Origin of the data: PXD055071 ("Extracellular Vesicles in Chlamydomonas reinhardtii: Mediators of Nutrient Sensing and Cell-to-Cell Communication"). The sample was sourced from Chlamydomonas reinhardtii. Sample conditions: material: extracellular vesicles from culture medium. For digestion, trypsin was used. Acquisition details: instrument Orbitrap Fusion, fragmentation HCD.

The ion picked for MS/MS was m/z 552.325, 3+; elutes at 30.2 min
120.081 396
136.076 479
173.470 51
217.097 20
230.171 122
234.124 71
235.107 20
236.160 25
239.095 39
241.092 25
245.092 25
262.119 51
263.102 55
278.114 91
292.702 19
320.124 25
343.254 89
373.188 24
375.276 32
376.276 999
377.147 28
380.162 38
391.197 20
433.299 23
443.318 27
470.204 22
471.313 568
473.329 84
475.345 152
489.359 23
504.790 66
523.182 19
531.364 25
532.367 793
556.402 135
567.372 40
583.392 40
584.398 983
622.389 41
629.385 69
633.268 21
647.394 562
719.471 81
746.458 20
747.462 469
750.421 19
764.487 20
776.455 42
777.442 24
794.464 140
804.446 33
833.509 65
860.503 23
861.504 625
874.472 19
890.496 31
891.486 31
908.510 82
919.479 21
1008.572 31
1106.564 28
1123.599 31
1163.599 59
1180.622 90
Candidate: (tmt)-LQLYNFDGVK(tmt)
Reliability: very strong
Formula: C72[13C]8H125N15[15N]2O20
Theoretical neutral mass: 1653.9496 Da
Share of listed intensity explained: 90%
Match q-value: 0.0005
Taxon: Chlamydomonas reinhardtii
Precursor neutral mass: 1653.953 Da
Stretches of unproven order: none
Identified fragments: y1 = 376.276, b3 = 584.398, y3 = 532.367, b5 = 861.504, b2 = 471.313, y4 = 647.394, Y immonium = 136.076, b4 = 747.462, F immonium = 120.081, y2 = 475.345, y5 = 794.464, a3 = 556.402, cleaved tag = 230.171, int YN = 278.114, b8 = 1180.622, b1 = 343.254, y6 = 908.510, a4 = 719.471, int NF-CO = 234.124, y4-H2O = 629.385, a5 = 833.509, b8-NH3 = 1163.599, int FD = 263.102, int NF = 262.119, y5-H2O = 776.455, b3-NH3 = 567.372, b7 = 1123.599, b6 = 1008.572, y6-H2O = 890.496, y6-NH3 = 891.486, b7-NH3 = 1106.564, int NFD = 377.147, a2 = 443.318, int FDG = 320.124, y5-NH3 = 777.442, int LYN = 391.197, int FD-CO = 235.107